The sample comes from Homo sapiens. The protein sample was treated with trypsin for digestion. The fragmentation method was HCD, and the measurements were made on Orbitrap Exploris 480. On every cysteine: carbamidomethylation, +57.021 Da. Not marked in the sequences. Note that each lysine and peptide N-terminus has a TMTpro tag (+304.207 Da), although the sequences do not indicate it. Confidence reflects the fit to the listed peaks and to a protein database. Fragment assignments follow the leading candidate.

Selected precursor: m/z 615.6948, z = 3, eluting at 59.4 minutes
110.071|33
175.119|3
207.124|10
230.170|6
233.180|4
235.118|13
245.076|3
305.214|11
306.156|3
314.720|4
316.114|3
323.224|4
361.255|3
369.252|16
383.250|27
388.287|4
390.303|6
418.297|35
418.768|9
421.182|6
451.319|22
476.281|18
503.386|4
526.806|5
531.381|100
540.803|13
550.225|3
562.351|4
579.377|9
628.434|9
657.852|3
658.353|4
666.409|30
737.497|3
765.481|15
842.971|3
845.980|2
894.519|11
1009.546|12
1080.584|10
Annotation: 451.319: y1 | 579.377: y2 | 666.409: y3 | 894.519: y5 | 1009.546: y6 | 657.852: y9^2 | 418.297: b1 | 531.381: b2 | 628.434: b3 | 383.250: b4^2 | 418.768: b5^2 | 476.281: b6^2 | 540.803: b7^2 | 562.351: y2-NH3 | 390.303: a1 | 503.386: a2 | 207.124: internal PH-CO | 235.118: internal PH | 245.076: internal N[Deamidated]E | 306.156: internal PHA | 316.114: internal AN[Deamidated]E | 421.182: internal PHAN[Deamidated] | 550.225: internal PHAN[Deamidated]E | 110.071: imm H | 305.214: whole tag | 658.353: y9^2+i
Leading candidate: LLPHAN[Deamidated]EVSQK (99%)
PTMs: deamidation on N6
Chemical formula: C70[13C]14H139N17[15N]4O24
Monoisotopic mass: 1844.0653 Da
Precursor error: -1.5 ppm
Share of listed intensity explained: 83%
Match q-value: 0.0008
Protein: Apolipoprotein A-IV (APOA4, P06727)
Residues: 113-123
Neutral mass: 1844.063 Da